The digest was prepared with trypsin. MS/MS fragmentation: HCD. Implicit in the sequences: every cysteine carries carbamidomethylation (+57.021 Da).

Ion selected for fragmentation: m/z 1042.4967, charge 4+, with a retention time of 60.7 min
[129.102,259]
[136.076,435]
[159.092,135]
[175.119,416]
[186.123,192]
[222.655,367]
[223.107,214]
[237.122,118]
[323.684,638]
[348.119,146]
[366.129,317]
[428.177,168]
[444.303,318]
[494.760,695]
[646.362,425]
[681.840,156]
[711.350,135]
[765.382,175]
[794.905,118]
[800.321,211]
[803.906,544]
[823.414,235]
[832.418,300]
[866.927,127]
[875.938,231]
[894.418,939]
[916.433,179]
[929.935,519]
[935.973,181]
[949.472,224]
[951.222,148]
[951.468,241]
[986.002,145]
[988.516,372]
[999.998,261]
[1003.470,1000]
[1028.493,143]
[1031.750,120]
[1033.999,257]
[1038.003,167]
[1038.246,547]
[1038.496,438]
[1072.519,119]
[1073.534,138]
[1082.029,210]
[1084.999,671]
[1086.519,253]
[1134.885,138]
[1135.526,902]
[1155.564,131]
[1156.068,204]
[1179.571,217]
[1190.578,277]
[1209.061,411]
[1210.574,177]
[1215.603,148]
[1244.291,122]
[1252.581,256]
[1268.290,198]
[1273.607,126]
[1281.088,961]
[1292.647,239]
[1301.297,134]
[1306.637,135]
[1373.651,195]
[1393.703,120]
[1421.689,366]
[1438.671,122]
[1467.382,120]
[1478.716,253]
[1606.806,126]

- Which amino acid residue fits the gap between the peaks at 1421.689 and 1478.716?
  The interval measures 57.027 and matches glycine (G), residue mass 57.021.

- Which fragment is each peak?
  175.119 y1, 444.303 y3, 222.655 y3++, 646.362 y5, 323.684 y5++, 988.516 y8, 494.760 y8++, 894.418 y15++, 929.935 y16++, 1003.470 y17++, 1084.999 y18++, 1135.526 y19++, 1209.061 y20++, 1252.581 y21++, 1281.088 y22++, 1373.651 y24++, 951.222 y33++++, 366.129 b3, 765.382 b7, 1179.571 b10, 1292.647 b11, 1421.689 b12, 711.350 b12++, 1478.716 b13, 1606.806 b14, 803.906 b14++, 832.418 b15++, 875.938 b16++, 949.472 b17++, 999.998 b18++, 1190.578 b21++, 1086.519 y9-NH3, 348.119 b3-H2O, 794.905 b14-H2O++, 823.414 b15-H2O++, 866.927 b16-H2O++, 1072.519 b19-H2O++, 1273.607 b23-H2O++, 223.107 a2, 1393.703 a12, 1038.003 p-H2O++++, 1038.246 p-NH3++++, 186.123 int. GK, 428.177 int. PSNE, 136.076 imm(Y), 159.092 imm(W), 951.468 y33++++ M+1, 1038.496 p-NH3++++ M+1

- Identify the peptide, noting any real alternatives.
  YSDASKLREEIEGKGSFTYFAPSNEAWDNLDSDIRR (99%)